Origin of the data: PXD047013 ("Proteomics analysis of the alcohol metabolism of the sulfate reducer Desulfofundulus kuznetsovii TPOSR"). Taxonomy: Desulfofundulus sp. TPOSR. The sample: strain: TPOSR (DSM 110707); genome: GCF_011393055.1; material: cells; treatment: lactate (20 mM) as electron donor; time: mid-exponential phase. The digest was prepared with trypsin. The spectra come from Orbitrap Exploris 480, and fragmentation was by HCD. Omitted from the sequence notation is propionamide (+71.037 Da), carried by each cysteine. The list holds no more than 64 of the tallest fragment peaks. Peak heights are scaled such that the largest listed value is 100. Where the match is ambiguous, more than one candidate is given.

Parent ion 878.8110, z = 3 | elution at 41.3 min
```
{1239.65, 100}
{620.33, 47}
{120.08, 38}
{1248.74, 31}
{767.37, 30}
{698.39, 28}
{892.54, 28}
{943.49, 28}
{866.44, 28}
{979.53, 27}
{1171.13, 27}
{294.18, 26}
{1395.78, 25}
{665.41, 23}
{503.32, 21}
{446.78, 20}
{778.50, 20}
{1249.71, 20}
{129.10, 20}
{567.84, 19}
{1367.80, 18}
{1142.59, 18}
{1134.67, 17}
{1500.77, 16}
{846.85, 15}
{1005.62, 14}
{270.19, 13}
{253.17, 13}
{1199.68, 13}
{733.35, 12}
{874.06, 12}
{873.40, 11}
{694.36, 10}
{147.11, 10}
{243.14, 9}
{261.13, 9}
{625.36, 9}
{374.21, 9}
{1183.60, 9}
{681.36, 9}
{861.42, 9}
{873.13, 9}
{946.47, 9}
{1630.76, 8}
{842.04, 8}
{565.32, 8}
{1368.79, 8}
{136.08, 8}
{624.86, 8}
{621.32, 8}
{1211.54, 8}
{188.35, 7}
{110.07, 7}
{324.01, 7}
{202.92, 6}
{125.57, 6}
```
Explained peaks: 147.11 (y1+), 294.18 (y2+), 565.32 (y4+), 767.37 (y6+), 866.44 (y7+), 979.53 (y8+), 1142.59 (y9+), 1239.65 (y10+), 620.33 (y10++), 270.19 (b2+), 665.41 (b6+), 778.50 (b7+), 892.54 (b8+), 446.78 (b8++), 1005.62 (b9+), 503.32 (b9++), 1134.67 (b10+), 567.84 (b10++), 624.86 (b11++), 1395.78 (b12+), 698.39 (b12++), 1171.13 (b20++), 129.10 (y1-H2O+), 253.17 (b2-NH3+), 243.14 (int. LE), 261.13 (int. PY), 374.21 (int. PYL), 120.08 (F immonium), 136.08 (Y immonium), 625.36 (b11++ isotope)
Peptide call: LRPALNINLENFPYLVSDRDFK
Assignment confidence: 0.99
Could also be: none found
Mods: none; Monoisotopic mass: 2633.3966 Da; Error: +5.5 ppm; Matched intensity: 69%; Bond coverage: 15 of 21; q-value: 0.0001; Order not shown by the fragments: L1-R2, P3-N6, S17-D18, R19-D20